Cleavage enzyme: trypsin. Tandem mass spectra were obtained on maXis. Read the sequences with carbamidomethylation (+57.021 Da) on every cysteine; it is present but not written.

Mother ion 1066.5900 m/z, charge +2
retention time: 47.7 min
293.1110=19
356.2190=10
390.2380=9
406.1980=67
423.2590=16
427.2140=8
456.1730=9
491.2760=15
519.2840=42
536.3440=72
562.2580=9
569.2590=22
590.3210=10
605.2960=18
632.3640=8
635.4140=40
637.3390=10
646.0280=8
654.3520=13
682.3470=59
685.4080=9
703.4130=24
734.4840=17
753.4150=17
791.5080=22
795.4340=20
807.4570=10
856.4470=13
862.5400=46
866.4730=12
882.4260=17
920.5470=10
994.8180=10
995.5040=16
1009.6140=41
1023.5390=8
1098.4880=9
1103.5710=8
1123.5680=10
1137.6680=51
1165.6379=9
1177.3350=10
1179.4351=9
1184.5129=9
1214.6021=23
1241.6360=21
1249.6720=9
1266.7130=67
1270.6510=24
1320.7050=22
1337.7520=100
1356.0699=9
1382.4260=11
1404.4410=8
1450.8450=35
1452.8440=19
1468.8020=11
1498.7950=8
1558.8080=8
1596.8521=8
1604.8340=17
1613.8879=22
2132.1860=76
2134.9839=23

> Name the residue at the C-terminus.
Lysine, symbol K.

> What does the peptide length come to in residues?
Peptide length = 18 residues.

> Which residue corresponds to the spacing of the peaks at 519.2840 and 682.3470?
The gap is 163.0630, which matches tyrosine (Y), residue mass 163.0633.

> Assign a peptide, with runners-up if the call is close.
YELLYLAEQFAGVVLYLK (99%)

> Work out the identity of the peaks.
293.1110: b2
356.2190: internal ELL
390.2380: internal LLY
406.1980: b3
423.2590: y3
519.2840: b4
536.3440: y4
635.4140: y5
654.3520: a5
682.3470: b5
734.4840: y6
791.5080: y7
795.4340: b6
807.4570: y14^2
862.5400: y8
866.4730: b7
920.5470: y16^2
995.5040: b8
1009.6140: y9
1123.5680: b9
1137.6680: y10
1249.6720: y11-NH3
1266.7130: y11
1270.6510: b10
1320.7050: y12-NH3
1337.7520: y12
1450.8450: y13
1596.8521: b14
1613.8879: y14
2132.1860: precursor